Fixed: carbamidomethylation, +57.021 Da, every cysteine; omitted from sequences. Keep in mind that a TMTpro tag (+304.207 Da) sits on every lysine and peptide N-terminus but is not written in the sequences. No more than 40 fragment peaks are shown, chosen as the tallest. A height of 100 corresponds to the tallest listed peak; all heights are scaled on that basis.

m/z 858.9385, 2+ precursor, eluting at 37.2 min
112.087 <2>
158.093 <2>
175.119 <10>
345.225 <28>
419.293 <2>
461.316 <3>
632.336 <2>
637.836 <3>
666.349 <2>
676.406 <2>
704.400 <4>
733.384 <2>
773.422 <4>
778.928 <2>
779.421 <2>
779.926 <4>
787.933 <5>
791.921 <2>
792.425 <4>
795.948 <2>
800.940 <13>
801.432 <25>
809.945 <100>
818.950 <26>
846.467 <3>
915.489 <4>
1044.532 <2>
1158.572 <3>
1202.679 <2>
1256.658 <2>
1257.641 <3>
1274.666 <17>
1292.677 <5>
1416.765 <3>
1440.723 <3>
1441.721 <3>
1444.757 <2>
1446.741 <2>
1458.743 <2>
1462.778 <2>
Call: RNES[Phospho]LTATDGLR (confidence 90%)
Chemical formula: C61[13C]7H119N20[15N]2O27P
Calculated mass: 1715.8528 Da
Matched intensity: 63%
Taxon: Homo sapiens
Neutral mass: 1715.862 Da
Identified fragments: 112.087 [immonium R-NH3], 158.093 [y1-NH3], 175.119 [y1], 345.225 [y3], 461.316 [b1], 632.336 [y6], 637.836 [b9-H3PO4 2+], 666.349 [b10-H3PO4 2+], 676.406 [a3], 704.400 [b3], 733.384 [y7], 773.422 [b4-H3PO4], 809.945 [precursor-H3PO4 2+], 846.467 [y8], 915.489 [y9-H3PO4], 1044.532 [y10-H3PO4], 1158.572 [y11-H3PO4], 1274.666 [b9-H3PO4]

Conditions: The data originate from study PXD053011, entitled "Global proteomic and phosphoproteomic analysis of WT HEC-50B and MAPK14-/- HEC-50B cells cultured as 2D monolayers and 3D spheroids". Species: Homo sapiens. Conditions of this sample: strain: HEC-50B; material: cells; time: 12 days culture; extract: phosphopeptides (Fe-NTA enrichment); mixed conditions: wild type and MAPK14 knockout, 2D monolayer and 3D spheroid; fraction: 4. The peptides come from proteins digested with trypsin. Spectra were recorded on Orbitrap Exploris 480 using HCD fragmentation.